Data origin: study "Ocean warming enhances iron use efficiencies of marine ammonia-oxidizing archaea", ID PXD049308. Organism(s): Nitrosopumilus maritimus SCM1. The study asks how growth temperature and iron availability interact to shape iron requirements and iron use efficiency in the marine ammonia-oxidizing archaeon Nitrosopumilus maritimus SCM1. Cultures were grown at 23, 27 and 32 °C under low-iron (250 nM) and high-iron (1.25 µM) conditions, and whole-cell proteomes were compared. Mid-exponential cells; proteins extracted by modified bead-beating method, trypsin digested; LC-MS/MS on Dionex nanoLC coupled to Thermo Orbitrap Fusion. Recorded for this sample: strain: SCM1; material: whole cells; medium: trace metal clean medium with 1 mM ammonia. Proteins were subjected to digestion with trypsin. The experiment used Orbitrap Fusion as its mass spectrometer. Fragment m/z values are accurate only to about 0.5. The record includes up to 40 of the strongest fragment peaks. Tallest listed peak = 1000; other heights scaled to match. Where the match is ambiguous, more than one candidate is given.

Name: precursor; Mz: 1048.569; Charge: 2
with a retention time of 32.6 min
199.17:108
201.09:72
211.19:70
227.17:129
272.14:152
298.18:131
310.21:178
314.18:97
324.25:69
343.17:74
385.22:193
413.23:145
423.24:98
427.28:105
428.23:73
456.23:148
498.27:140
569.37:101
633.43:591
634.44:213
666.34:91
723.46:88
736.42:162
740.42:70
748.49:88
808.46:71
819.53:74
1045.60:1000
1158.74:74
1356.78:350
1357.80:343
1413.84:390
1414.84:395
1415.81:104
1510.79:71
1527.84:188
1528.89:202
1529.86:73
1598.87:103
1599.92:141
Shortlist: {"IIAEAANGPTLPEADPIIYK": "99%"}
Modified residues: none | Bond coverage: 13 of 19 | Protein match: Glutamate dehydrogenase (Nmar_1312, A9A2G9) | Residues: 319-338 | Taxon: Nitrosopumilus maritimus | Measured neutral mass: 2095.123 Da
What each peak is:
m/z 199.17: a2
m/z 227.17: b2
m/z 298.18: b3
m/z 310.21: y2
m/z 423.24: y3
m/z 427.28: b4
m/z 498.27: b5
m/z 569.37: b6
m/z 633.43: y5
m/z 634.44: y5 isotope
m/z 666.34: b7-NH3
m/z 723.46: b8-NH3
m/z 740.42: b8
m/z 748.49: y6
m/z 1045.60: y9
m/z 1158.74: y10
m/z 1356.78: y12
m/z 1357.80: y12 isotope
m/z 1413.84: y13
m/z 1414.84: y13 isotope
m/z 1510.79: y14-NH3
m/z 1527.84: y14
m/z 1528.89: y14 isotope
m/z 1598.87: y15